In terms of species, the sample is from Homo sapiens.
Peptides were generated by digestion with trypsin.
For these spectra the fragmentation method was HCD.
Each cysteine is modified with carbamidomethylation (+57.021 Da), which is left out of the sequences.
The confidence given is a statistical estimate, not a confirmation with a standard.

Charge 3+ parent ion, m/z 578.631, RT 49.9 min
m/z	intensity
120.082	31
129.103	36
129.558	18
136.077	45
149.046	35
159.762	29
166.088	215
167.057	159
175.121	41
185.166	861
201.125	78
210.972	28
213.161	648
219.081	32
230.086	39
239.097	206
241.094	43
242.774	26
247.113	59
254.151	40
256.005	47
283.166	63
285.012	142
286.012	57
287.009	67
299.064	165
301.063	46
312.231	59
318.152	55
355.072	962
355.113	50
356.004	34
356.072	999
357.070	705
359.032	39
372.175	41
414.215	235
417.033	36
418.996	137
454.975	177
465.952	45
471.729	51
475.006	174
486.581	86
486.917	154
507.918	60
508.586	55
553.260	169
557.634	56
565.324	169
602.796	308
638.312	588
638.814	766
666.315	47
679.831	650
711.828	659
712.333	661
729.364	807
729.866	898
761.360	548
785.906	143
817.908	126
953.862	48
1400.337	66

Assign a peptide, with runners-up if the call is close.
1) VLVM[+15.9949]AVYDFDRFSR (99%)

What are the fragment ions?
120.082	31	imm F
129.103	36	n/a
129.558	18	n/a
136.077	45	imm Y
149.046	35	n/a
159.762	29	n/a
166.088	215	n/a
167.057	159	n/a
175.121	41	y1
185.166	861	a2
201.125	78	n/a
210.972	28	n/a
213.161	648	b2
219.081	32	n/a
230.086	39	n/a
239.097	206	n/a
241.094	43	n/a
242.774	26	n/a
247.113	59	n/a
254.151	40	n/a
256.005	47	n/a
283.166	63	y4^2+
285.012	142	n/a
286.012	57	n/a
287.009	67	n/a
299.064	165	n/a
301.063	46	n/a
312.231	59	b3
318.152	55	internal VM[+15.9949]A
355.072	962	n/a
355.113	50	n/a
356.004	34	n/a
356.072	999	n/a
357.070	705	n/a
359.032	39	n/a
372.175	41	n/a
414.215	235	y6^2+
417.033	36	n/a
418.996	137	n/a
454.975	177	n/a
465.952	45	n/a
471.729	51	y7^2+
475.006	174	n/a
486.581	86	n/a
486.917	154	n/a
507.918	60	n/a
508.586	55	n/a
553.260	169	y8^2+
557.634	56	n/a
565.324	169	y4
602.796	308	y9^2+
638.312	588	y10^2+
638.814	766	y10^2+ 13C
666.315	47	n/a
679.831	650	y11-64^2+
711.828	659	y11^2+
712.333	661	y11^2+ 13C
729.364	807	y12-64^2+
729.866	898	y12-64^2+ 13C
761.360	548	y12^2+
785.906	143	y13-64^2+
817.908	126	y13^2+
953.862	48	n/a
1400.337	66	n/a

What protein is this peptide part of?
Synaptotagmin-5 (SYT5, O00445), residues 190 to 203.

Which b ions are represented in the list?
b2 and b3.

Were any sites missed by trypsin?
Cleavage did not occur after R11; the total is 1.